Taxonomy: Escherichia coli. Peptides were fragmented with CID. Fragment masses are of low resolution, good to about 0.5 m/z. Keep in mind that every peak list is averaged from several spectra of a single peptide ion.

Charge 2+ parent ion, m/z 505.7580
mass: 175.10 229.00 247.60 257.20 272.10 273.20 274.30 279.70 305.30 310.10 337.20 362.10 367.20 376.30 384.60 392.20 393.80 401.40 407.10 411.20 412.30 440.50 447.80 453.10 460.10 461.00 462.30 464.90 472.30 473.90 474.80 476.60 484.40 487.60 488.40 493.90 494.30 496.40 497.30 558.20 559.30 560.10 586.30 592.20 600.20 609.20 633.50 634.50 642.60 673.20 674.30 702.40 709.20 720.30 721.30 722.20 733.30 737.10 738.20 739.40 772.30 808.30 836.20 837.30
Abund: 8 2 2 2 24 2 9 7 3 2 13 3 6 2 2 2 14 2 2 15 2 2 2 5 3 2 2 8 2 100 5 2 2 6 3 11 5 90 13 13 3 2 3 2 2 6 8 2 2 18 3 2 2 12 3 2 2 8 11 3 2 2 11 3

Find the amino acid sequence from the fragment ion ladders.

The precursor ion (m/z 505.7580, charge 2+) has a neutral mass of 1009.501 Da.

y ladder, starting at 19.018 for water plus a proton, read from the C-terminus:
y1 175.10: +156.08 = R
y2 274.30: +99.20 = V
y3 411.20: +136.90 = H
y4 558.20: +147.00 = tentatively F, or M(+15.99)
y5 673.20: +115.00 = D
Mass difference, last y ion to MH+: 337.31 = a gap, left open

b-ion series, N-terminus onward, starting at 1.007 (a proton):
b(n) 453.10: +452.09 = a gap, left open
b(n) 737.10: +284.00 = possibly F + H, or H + M(+15.99), or K/Q + R (order not shown)
b(n) 836.20: +99.10 = V
From the final b ion to the full peptide (MH+, water subtracted): 156.30 = R

So far the sequence reads [337.31 Da]D[147.00 Da]HVR, with masses in place of the unread parts.

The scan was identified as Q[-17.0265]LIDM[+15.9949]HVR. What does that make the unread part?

337.31 Da is Q[-17.0265]LI, whose residues add up to 337.200.
147.00 Da is M[+15.9949], whose residues add up to 147.035.
The peptide's calculated mass is 1009.502 Da.

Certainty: high
Fragment matches: 175.10: y1, 274.30: y2, 411.20: y3, 558.20: y4, 279.70: y4^2+, 673.20: y5, 337.20: y5^2+, 393.80: y6^2+, 453.10: b4, 737.10: b6, 836.20: b7, 720.30: b6-17, 310.10: a3, 808.30: a7, 496.40: p-18^2+, 412.30: y3 isotope, 559.30: y4 isotope, 674.30: y5 isotope, 721.30: b6-17 isotope, 837.30: b7 isotope